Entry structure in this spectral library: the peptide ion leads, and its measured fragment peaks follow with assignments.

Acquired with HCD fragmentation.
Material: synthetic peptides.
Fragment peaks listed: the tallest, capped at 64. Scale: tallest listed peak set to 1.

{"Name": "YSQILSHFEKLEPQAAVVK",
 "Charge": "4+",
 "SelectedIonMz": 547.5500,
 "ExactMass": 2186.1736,
 "mzs": [954.557,942.471,905.024,871.427,855.465,848.967,841.473,838.429,837.449,791.927,748.413,742.391,724.375,713.434,712.439,676.351,656.381,619.820,615.380,598.347,566.329,487.321,479.227,467.263,416.287,368.195,356.721,345.249,329.183,297.156,251.103,246.181,244.165,243.134,242.150,240.134,226.119,225.099,223.108,216.098,215.139,214.156,207.112,201.124,199.180,199.071,197.128,191.118,183.149,178.086,175.119,173.129,169.133,159.091,156.077,147.113,136.076,133.086,130.086,129.102,120.081,119.049,115.086,110.071],
 "intensities": [0.04,0.03,0.03,0.04,0.04,0.03,0.05,0.05,0.03,0.04,0.03,0.03,0.03,0.11,0.23,0.04,0.04,0.04,0.03,0.03,0.03,0.07,0.03,0.11,0.05,0.07,0.07,0.04,0.05,0.07,0.03,0.09,0.04,0.04,0.04,0.04,0.09,0.05,0.16,0.18,0.06,0.04,0.04,0.04,0.05,0.03,0.07,0.03,0.05,0.06,0.07,0.13,0.04,0.03,0.03,0.17,1.00,0.03,0.11,0.33,0.25,0.06,0.03,0.17],
 "annotation": ["y9","","y16^2","","","","y8","","","y14^2","y13^2","","","","y7","","","","y6","y6-17","int. PQAAVV","y5","","int. PQAAV","y4","int. PQAA","y7^2","y3","int. SQI","int. PQA","b2","y2","y5^2","int. LE","int. QI","","int. PQ","int. SH","a2","int. SQ","int. LE-28","int. QI-28","","int. LS","","","","","","","","y3^2","","","","y1","imm. Y","","y1-17","y1-18","imm. F","","","imm. H"]}
Posterior probability: 0.99

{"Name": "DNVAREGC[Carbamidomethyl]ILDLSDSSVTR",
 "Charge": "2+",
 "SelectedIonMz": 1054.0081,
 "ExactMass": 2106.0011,
 "mzs": [1979.379,1932.932,1845.045,1806.119,1749.209,1732.735,1705.272,1690.800,1558.714,1551.737,1505.682,1443.674,1422.683,1386.103,1319.903,1243.572,1128.541,1092.572,1045.986,1045.500,1044.998,1036.476,1035.984,1032.986,1032.007,1031.491,1026.453,1025.994,1023.503,1022.014,1008.489,997.475,996.494,987.989,979.465,939.976,931.253,907.647,895.435,864.443,855.428,793.368,751.364,748.516,742.364,722.854,685.325,665.323,617.012,549.298,359.028,352.513,310.190,294.234,289.623,283.320,264.934,230.076,226.246,175.119,141.228,129.103,102.882],
 "intensities": [0.04,0.03,0.05,0.04,0.04,0.03,0.04,0.05,0.39,0.07,0.03,0.05,0.06,0.04,0.04,0.50,0.06,0.05,0.36,0.80,0.32,0.09,0.06,0.09,0.07,0.04,0.05,0.04,0.11,0.15,0.05,0.06,1.00,0.08,0.09,0.04,0.03,0.04,0.04,0.59,0.03,0.04,0.08,0.04,0.03,0.04,0.05,0.04,0.03,0.51,0.04,0.03,0.04,0.04,0.03,0.03,0.02,0.05,0.03,0.06,0.04,0.04,0.01],
 "annotation": ["","","","","","","","y15-17","b14","y14","","b13","y13","","","b11","b10","y10","","prec-17^2","prec-18^2","","","","","","","","","","","","y18^2","y18-17^2","y9","","","","","y8","","","y7","","","","b6","","","y5","","","","","","","","b2","","y1","","",""]}
Posterior probability: 0.99